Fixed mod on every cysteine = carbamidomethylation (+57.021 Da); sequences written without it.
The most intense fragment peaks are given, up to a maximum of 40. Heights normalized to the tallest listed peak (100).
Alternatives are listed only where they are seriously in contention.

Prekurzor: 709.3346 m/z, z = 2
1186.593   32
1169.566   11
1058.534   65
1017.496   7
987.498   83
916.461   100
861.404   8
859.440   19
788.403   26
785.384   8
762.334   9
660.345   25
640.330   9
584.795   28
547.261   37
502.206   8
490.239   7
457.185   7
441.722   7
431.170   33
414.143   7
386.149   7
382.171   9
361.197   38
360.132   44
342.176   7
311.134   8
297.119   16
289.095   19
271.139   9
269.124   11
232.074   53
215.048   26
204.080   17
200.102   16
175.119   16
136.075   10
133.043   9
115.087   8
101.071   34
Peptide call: ACQAAGAQLGEWR [very high]
Molecular formula: C59H92N20O19S
Precursor error: -1.5 ppm
Share of listed intensity explained: 83%
Bonds covered: 11 of 12
Protein: IgGFc-binding protein (FCGBP, Q9Y6R7)
Position in protein: 4718-4730
Neutral mass: 1416.655 Da
What each peak is:
- immonium Q, 101.07
- immonium C(cam), 133.04
- y1, 175.12
- QA internal, 200.10
- a2, 204.08
- b2, 232.07
- QAA internal, 271.14
- CQ internal, 289.10
- b3, 360.13
- y2, 361.20
- b4-17, 414.14
- b4, 431.17
- y3, 490.24
- b5, 502.21
- y4, 547.26
- y11-18^2+, 584.80
- y5, 660.35
- y6, 788.40
- y7, 859.44
- y8, 916.46
- y9, 987.50
- y10, 1058.53
- y11-17, 1169.57
- y11, 1186.59

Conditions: In terms of species, the sample is from Homo sapiens. Sample details: material: colorectal tissue, microdissected cells (FFPE); clinical group: normal mucosa. Peptide fragmentation: HCD.